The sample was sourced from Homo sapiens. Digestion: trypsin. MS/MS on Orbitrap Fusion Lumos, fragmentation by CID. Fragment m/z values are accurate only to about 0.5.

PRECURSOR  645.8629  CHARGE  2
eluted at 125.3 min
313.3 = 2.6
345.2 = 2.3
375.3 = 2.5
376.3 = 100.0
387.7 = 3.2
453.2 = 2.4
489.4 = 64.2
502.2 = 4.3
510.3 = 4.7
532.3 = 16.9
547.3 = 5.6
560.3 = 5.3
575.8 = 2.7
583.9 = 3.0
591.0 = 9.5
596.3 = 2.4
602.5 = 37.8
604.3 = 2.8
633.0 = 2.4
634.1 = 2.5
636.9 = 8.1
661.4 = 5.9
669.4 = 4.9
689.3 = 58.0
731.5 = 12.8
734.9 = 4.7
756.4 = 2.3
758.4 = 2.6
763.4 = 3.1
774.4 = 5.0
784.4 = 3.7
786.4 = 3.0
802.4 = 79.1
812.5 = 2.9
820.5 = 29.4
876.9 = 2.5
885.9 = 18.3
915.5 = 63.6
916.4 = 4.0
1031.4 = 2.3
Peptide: (+42.01)-M(+15.99)SVLSPEIK(+229.16)
Certainty: 75%
Other contenders: another sequence or form 25%
Assigned peaks: {"376.3": "y1 or b3", "802.4": "y5 or b7", "489.4": "y2", "915.5": "y6 or b8", "636.9": "precursor-H2O 2+", "774.4": "a7"}